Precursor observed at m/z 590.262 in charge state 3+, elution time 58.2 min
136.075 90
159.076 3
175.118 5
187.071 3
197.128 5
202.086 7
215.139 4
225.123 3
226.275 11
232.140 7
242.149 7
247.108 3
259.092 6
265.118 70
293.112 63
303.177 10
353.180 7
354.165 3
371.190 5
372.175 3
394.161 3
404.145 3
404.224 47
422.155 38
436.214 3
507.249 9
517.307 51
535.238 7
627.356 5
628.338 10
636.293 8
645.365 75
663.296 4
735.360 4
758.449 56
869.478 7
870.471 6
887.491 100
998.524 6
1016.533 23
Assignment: DAAASM[Oxidation]AEAAEVEASSSR, 0.90
Elemental formula: C68H113N21O32S | Calculated monoisotopic mass: 1767.7581 Da | Share of listed intensity explained: 5% | Source protein: Kinesin motor domain-containing protein (CHLRE_13g588600v5, A0A2K3D0X3)
Explained peaks: 159.076 = a2; 175.118 = y1; 187.071 = b2; 436.214 = y4; 507.249 = y5; 636.293 = y6; 735.360 = y7

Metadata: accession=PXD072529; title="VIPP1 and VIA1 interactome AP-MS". Species in the dataset: Synechocystis sp. PCC 6803 and Chlamydomonas reinhardtii. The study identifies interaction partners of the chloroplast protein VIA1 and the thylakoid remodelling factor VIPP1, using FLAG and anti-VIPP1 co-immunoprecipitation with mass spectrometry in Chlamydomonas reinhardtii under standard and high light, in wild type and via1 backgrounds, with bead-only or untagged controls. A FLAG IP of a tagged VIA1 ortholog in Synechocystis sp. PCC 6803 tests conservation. Sample conditions: extract: co-immunoprecipitation eluate, in-gel trypsin digest. Proteins were digested with trypsin. The experiment used HCD for fragmentation.